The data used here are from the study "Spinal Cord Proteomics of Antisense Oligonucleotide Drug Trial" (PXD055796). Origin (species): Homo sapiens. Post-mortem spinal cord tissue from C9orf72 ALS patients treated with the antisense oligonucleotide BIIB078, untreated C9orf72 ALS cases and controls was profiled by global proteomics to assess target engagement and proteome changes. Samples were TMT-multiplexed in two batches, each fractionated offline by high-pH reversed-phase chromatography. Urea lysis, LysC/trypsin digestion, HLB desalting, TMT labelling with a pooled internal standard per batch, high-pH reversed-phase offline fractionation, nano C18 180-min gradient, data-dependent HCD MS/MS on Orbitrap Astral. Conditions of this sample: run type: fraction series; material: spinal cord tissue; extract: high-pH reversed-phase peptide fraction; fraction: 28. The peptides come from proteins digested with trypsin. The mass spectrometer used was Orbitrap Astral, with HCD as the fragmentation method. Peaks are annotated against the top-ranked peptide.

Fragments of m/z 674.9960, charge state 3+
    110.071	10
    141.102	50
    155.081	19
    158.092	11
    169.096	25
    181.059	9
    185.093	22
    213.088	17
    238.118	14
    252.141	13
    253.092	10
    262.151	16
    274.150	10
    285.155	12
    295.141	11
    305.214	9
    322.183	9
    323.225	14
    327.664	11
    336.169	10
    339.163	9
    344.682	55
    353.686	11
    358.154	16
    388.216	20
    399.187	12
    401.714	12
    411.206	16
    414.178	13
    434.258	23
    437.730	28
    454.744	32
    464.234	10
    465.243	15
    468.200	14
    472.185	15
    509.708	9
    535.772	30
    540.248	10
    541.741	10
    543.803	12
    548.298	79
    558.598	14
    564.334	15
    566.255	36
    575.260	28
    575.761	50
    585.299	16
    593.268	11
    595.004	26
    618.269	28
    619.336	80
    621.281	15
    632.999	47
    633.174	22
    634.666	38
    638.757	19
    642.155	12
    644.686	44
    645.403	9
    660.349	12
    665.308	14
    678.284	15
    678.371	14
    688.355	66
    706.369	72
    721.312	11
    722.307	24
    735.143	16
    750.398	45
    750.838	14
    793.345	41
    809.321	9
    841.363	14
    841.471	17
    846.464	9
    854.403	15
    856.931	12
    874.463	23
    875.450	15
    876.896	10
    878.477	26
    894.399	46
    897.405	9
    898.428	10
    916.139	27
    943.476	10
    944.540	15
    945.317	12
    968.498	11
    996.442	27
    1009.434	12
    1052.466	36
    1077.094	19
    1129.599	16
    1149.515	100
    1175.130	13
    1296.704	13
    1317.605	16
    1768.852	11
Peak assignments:
262.151,y2 +SR
464.234,y4 +AM
593.268,y5 +E
722.307,y6 +E
793.345,y7 +A
894.399,y8 +T
1052.466,y10 +GT
1149.515,y11 +P
575.260,y11^2
1317.605,y13 +PA
434.258,b1 +[+304.2071]-E
548.298,b2 +N
619.336,b3 +A
706.369,b4 +S
874.463,b6 +PA
1129.599,b9 +PGT
158.092,y1-NH3
566.255,y11-H2O^2
688.355,b4-H2O
678.371,a4
846.464,a6
305.214,whole tag
Best hit: [+304.2071]-ENASPAPGTTAEEAMSR (0.99)
Mods: a TMTpro tag on the N-terminus | Formula: C76[13C]7H136N22[15N]2O32S | Error: +0.6 ppm | Explained intensity: 35% | Bond coverage: 12 of 16 | Protein match: Large proline-rich protein BAG6 (BAG6, P46379) | Protein positions: 970-986